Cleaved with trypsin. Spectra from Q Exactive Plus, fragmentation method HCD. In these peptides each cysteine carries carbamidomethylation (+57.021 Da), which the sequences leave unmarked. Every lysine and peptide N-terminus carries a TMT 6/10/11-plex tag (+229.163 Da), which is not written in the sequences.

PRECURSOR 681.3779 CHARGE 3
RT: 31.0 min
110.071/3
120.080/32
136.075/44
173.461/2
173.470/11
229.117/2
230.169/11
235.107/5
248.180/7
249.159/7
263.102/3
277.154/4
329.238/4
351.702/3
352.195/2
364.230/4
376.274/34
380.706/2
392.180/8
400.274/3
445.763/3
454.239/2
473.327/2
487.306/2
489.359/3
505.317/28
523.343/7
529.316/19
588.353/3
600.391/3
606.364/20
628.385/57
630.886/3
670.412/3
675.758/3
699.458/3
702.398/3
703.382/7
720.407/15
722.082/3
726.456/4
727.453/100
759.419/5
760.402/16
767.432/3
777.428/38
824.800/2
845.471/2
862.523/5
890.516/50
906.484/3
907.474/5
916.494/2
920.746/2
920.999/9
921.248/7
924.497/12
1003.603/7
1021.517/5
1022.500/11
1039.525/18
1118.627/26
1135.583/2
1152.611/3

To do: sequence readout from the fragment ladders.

The precursor, m/z 681.3779 with charge state 3+, has neutral mass 2041.112 Da.

y ladder as read from the C-terminus, with water plus a proton (19.018) as the base:
y1 376.274: +357.256 = K(+229.16)
y2 505.317: +129.043 = E
y3 606.364: +101.047 = T
y4 720.407: +114.043 = N
y5 777.428: +57.021 = G
y6 924.497: +147.069 = F
y7 1039.525: +115.028 = D
y8 1152.611: +113.086 = L/I
Subtract the last y ion from the whole peptide (MH+): 889.51 = an unresolved gap

b series, reading in from the N-terminus, initial value a proton (1.007):
b1 329.238: +328.231 = V with the terminal +229.16
b2 400.274: +71.036 = A
b3 529.316: +129.042 = E
b4 628.385: +99.069 = V
b5 727.453: +99.068 = V
b6 890.516: +163.063 = Y
b7 1003.603: +113.087 = L/I
b8 1118.627: +115.024 = D

Match: VAEVVYIDFGNTEK, calculated mass 2041.114 Da. The masses do not tell L from I, so that choice is not read from the ladders.

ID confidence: 0.99
Marked peaks: 376.274 is y1 +K, 505.317 is y2 +E, 606.364 is y3 +T, 720.407 is y4 +N, 777.428 is y5 +G, 924.497 is y6 +F, 1039.525 is y7 +D, 1152.611 is y8 +I, 329.238 is b1 +V, 400.274 is b2 +A, 529.316 is b3 +E, 628.385 is b4 +V, 727.453 is b5 +V, 890.516 is b6 +Y, 1003.603 is b7 +I, 1118.627 is b8 +D, 487.306 is y2-H2O, 588.353 is y3-H2O, 702.398 is y4-H2O, 703.382 is y4-NH3, 351.702 is y4-H2O 2+, 352.195 is y4-NH3 2+, 759.419 is y5-H2O, 760.402 is y5-NH3, 380.706 is y5-NH3 2+, 906.484 is y6-H2O, 907.474 is y6-NH3, 454.239 is y6-NH3 2+, 1021.517 is y7-H2O, 1022.500 is y7-NH3, 1135.583 is y8-NH3, 600.391 is a4, 699.458 is a5, 862.523 is a6, 229.117 is int. EV, 235.107 is int. DF-CO, 249.159 is int. YI-CO, 263.102 is int. DF, 277.154 is int. YI, 392.180 is int. YID, 120.080 is imm(F), 136.075 is imm(Y), 230.169 is cleaved tag